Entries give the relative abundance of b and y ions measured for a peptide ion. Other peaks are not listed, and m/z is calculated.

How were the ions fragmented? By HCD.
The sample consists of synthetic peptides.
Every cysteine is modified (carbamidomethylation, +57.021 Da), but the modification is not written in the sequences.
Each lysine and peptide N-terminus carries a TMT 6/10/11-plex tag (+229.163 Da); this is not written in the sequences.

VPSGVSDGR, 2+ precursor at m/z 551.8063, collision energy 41
Mz:175.12; h:26.0; ann:y1 | Mz:232.14; h:100.0; ann:y2 | Mz:329.24; h:45.0; ann:b1 | Mz:347.17; h:3.0; ann:y3 | Mz:434.20; h:3.0; ann:y4 | Mz:513.32; h:2.0; ann:b3 | Mz:570.34; h:14.0; ann:b4 | Mz:590.29; h:4.0; ann:y6
Mz:669.41; h:5.0; ann:b5 | Mz:677.32; h:7.0; ann:y7 | Mz:774.37; h:66.0; ann:y8 | Mz:871.47; h:10.0; ann:b7

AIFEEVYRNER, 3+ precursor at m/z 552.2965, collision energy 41
Mz:175.12; h:82.0; ann:y1 | Mz:287.66; h:3.0; ann:y4++ | Mz:301.21; h:58.0; ann:b1 | Mz:304.16; h:15.0; ann:y2 | Mz:369.19; h:5.0; ann:y5++ | Mz:414.29; h:100.0; ann:b2 | Mz:418.20; h:30.0; ann:y3 | Mz:418.72; h:43.0; ann:y6++
Mz:483.24; h:33.0; ann:y7++ | Mz:547.76; h:5.0; ann:y8++ | Mz:561.36; h:70.0; ann:b3 | Mz:574.31; h:2.0; ann:y4 | Mz:619.34; h:6.0; ann:b8++ | Mz:621.30; h:17.0; ann:y9++ | Mz:676.36; h:5.0; ann:b9++ | Mz:677.84; h:20.0; ann:y10++
Mz:690.40; h:75.0; ann:b4 | Mz:737.37; h:3.0; ann:y5 | Mz:740.89; h:12.0; ann:b10++ | Mz:819.45; h:74.0; ann:b5 | Mz:836.44; h:4.0; ann:y6 | Mz:918.51; h:10.0; ann:b6 | Mz:1081.58; h:1.0; ann:b7 | Mz:1094.52; h:3.0; ann:y8
Mz:1241.59; h:3.0; ann:y9

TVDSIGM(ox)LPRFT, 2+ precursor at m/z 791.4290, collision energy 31
Mz:267.13; h:3.0; ann:y2 | Mz:331.22; h:29.0; ann:b1 | Mz:430.29; h:14.0; ann:b2 | Mz:520.29; h:19.0; ann:y4 | Mz:545.31; h:100.0; ann:b3 | Mz:632.35; h:19.0; ann:b4 | Mz:633.37; h:14.0; ann:y5 | Mz:731.90; h:17.0; ann:b11++
Mz:745.43; h:20.0; ann:b5 | Mz:802.45; h:23.0; ann:b6 | Mz:837.43; h:9.0; ann:y7 | Mz:949.49; h:22.0; ann:b7 | Mz:950.51; h:12.0; ann:y8 | Mz:1037.54; h:33.0; ann:y9 | Mz:1062.57; h:20.0; ann:b8 | Mz:1152.57; h:8.0; ann:y10
Mz:1251.64; h:7.0; ann:y11

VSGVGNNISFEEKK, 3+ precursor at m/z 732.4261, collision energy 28
Mz:329.24; h:43.0; ann:b1 | Mz:367.27; h:37.0; ann:y2++ | Mz:376.28; h:22.0; ann:y1 | Mz:416.27; h:14.0; ann:b2 | Mz:431.79; h:32.0; ann:y3++ | Mz:473.29; h:6.0; ann:b3 | Mz:496.31; h:14.0; ann:y4++ | Mz:569.85; h:18.0; ann:y5++
Mz:572.36; h:27.0; ann:b4 | Mz:613.36; h:28.0; ann:y6++ | Mz:629.38; h:9.0; ann:b5 | Mz:669.91; h:8.0; ann:y7++ | Mz:726.93; h:12.0; ann:y8++ | Mz:743.42; h:10.0; ann:b6 | Mz:783.95; h:10.0; ann:y9++ | Mz:812.46; h:37.0; ann:y10++
Mz:857.47; h:27.0; ann:b7 | Mz:861.99; h:7.0; ann:y11++ | Mz:862.58; h:9.0; ann:y3 | Mz:890.50; h:29.0; ann:y12++ | Mz:910.50; h:20.0; ann:b13++ | Mz:934.02; h:100.0; ann:y13++ | Mz:970.55; h:9.0; ann:b8 | Mz:991.62; h:16.0; ann:y4
Mz:1225.72; h:24.0; ann:y6 | Mz:1333.69; h:7.0; ann:b11

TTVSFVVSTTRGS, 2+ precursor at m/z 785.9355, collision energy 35
Mz:106.05; h:1.0; ann:y1 | Mz:163.07; h:2.0; ann:y2 | Mz:319.17; h:13.0; ann:y3 | Mz:331.22; h:78.0; ann:b1 | Mz:420.22; h:14.0; ann:y4 | Mz:432.27; h:75.0; ann:b2 | Mz:521.27; h:13.0; ann:y5 | Mz:531.33; h:56.0; ann:b3
Mz:608.30; h:28.0; ann:y6 | Mz:618.37; h:62.0; ann:b4 | Mz:704.90; h:53.0; ann:b11++ | Mz:707.37; h:30.0; ann:y7 | Mz:733.41; h:18.0; ann:b12++ | Mz:765.43; h:100.0; ann:b5 | Mz:806.44; h:27.0; ann:y8 | Mz:864.50; h:95.0; ann:b6
Mz:953.51; h:26.0; ann:y9 | Mz:963.57; h:47.0; ann:b7 | Mz:1040.54; h:65.0; ann:y10 | Mz:1050.60; h:17.0; ann:b8 | Mz:1139.61; h:27.0; ann:y11 | Mz:1240.65; h:38.0; ann:y12

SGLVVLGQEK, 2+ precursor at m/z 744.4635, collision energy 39
Mz:317.20; h:31.0; ann:b1 | Mz:374.22; h:41.0; ann:b2 | Mz:376.28; h:63.0; ann:y1 | Mz:487.31; h:100.0; ann:b3 | Mz:505.32; h:27.0; ann:y2 | Mz:586.38; h:100.0; ann:b4 | Mz:633.38; h:12.0; ann:y3 | Mz:685.44; h:66.0; ann:b5
Mz:690.40; h:63.0; ann:y4 | Mz:798.53; h:30.0; ann:b6 | Mz:803.48; h:47.0; ann:y5 | Mz:855.55; h:10.0; ann:b7 | Mz:902.55; h:33.0; ann:y6 | Mz:983.61; h:9.0; ann:b8 | Mz:1001.62; h:15.0; ann:y7 | Mz:1112.65; h:7.0; ann:b9
Mz:1114.70; h:3.0; ann:y8 | Mz:1171.72; h:8.0; ann:y9

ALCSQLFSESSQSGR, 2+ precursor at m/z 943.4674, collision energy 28
Mz:175.12; h:18.0; ann:y1 | Mz:232.14; h:9.0; ann:y2 | Mz:301.21; h:100.0; ann:b1 | Mz:319.17; h:12.0; ann:y3 | Mz:414.29; h:71.0; ann:b2 | Mz:447.23; h:7.0; ann:y4 | Mz:534.26; h:11.0; ann:y5 | Mz:574.32; h:39.0; ann:b3
Mz:621.30; h:54.0; ann:y6 | Mz:661.35; h:18.0; ann:b4 | Mz:750.34; h:9.0; ann:y7 | Mz:789.41; h:44.0; ann:b5 | Mz:837.37; h:31.0; ann:y8 | Mz:902.50; h:46.0; ann:b6 | Mz:984.44; h:34.0; ann:y9 | Mz:1049.57; h:25.0; ann:b7
Mz:1097.52; h:18.0; ann:y10 | Mz:1225.58; h:8.0; ann:y11 | Mz:1265.64; h:14.0; ann:b9 | Mz:1312.61; h:12.0; ann:y12 | Mz:1352.67; h:4.0; ann:b10 | Mz:1439.70; h:2.0; ann:b11 | Mz:1472.64; h:13.0; ann:y13